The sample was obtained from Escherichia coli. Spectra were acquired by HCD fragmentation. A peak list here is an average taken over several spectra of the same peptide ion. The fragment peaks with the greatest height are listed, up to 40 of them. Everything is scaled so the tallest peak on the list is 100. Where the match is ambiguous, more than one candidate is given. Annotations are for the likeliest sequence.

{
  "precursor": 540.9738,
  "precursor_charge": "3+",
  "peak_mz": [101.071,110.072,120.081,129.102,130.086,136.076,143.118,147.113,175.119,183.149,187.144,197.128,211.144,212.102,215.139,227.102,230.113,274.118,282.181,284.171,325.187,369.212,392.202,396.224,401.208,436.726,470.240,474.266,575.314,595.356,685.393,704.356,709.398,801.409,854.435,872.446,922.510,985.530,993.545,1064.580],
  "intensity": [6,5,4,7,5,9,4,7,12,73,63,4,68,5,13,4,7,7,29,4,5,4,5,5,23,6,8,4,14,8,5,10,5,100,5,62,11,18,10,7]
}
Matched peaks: 147.113: y1; 284.171: y2; 595.356: y5; 709.398: y6; 922.510: y9; 993.545: y10; 1064.580: y11; 215.139: b2; 129.102: y1-18; 130.086: y1-17; 396.224: y7-17^2+; 197.128: b2-18; 325.187: b4-18; 187.144: a2; 212.102: internal GAT-18; 230.113: internal GAT; 110.072: immonium H
Match: TLGATLAAGGVNPLTHK (almost certain)
Modified residues: none
Theoretical neutral mass: 1619.8995 Da
Cleavages seen: 8 of 16
Species: Escherichia coli
Residues whose order the peaks leave open: T1-L2, G3-L6, G9-V11, P13-T15